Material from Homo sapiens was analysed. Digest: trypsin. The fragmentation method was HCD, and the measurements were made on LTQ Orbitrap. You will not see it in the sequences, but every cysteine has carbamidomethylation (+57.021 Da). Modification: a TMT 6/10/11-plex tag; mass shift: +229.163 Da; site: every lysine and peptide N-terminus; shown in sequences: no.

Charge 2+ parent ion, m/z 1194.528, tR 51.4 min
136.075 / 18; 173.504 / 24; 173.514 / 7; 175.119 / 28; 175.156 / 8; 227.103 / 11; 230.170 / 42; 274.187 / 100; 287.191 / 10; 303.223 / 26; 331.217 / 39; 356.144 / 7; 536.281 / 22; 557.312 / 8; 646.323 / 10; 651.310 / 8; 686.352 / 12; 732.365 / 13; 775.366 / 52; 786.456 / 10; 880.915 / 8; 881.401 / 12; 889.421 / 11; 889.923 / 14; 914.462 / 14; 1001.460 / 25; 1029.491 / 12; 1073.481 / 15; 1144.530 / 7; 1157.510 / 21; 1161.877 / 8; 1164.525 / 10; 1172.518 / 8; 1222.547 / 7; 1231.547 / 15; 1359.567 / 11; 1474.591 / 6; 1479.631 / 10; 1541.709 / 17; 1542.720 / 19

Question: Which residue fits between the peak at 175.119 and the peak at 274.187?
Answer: The residue matching the gap of 99.068 is valine (V), residue mass 99.068.

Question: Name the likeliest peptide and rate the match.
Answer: TPEELDDSDFETEDFDVR [near certain]

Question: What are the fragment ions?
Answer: 175.119 = y1, 227.103 = int. PE, 230.170 = intact tag, 274.187 = y2, 303.223 = a1, 331.217 = b1, 356.144 = int. PEE, 536.281 = y4, 557.312 = b3, 651.310 = y5, 686.352 = b4, 881.401 = y7, 914.462 = b6, 1029.491 = b7, 1157.510 = y9, 1231.547 = b9, 1359.567 = y11, 1474.591 = y12

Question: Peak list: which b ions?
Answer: b1, b3, b4, b6, b7 and b9.

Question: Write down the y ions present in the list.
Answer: y1, y2, y4, y5, y7, y9, y11 and y12.

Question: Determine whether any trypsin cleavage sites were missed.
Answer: Zero missed sites.

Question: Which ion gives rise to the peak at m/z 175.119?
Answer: For m/z 175.119, the assignment is y1: the last residue (R), charge 1+.